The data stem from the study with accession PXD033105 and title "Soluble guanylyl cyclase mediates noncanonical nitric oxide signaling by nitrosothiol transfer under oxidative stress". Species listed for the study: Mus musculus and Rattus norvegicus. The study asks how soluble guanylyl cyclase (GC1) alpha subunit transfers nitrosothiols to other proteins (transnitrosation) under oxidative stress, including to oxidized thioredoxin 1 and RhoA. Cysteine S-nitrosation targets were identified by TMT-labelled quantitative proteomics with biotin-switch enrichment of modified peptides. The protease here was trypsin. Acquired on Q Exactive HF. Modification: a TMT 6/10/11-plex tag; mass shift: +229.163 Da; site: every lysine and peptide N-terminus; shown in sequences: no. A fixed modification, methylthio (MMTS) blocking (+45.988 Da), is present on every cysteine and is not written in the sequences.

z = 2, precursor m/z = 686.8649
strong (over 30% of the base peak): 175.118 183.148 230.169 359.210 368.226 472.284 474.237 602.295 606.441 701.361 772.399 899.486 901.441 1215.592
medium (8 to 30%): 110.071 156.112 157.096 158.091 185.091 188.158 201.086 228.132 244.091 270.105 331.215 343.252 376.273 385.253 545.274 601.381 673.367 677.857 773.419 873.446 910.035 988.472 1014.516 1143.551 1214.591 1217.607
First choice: EDAGVAESPLR (prob. 0.99)
Molecular formula: C55[13C]4H98N15[15N]O21
Intensity explained: 75%
From protein: Nuclear pore complex protein Nup88 (Nup88, O08658)
Measured neutral mass: 1371.715 Da
Interpreted peaks: y1 175.118, y3 385.253, y4 472.284, y9 899.486, y10 1014.516, b1 359.210, b2 474.237, b3 545.274, b4 602.295, b5 701.361, b6 772.399, b7 901.441, b8 988.472, y1-NH3 158.091, y3-NH3 368.226, a1 331.215, a5 673.367, a7 873.446, precursor-H2O++ 677.857, internal-GV 157.096, internal-SP 185.091, internal-AE 201.086, internal-AGV 228.132, internal-DAG 244.091, cleaved tag 230.169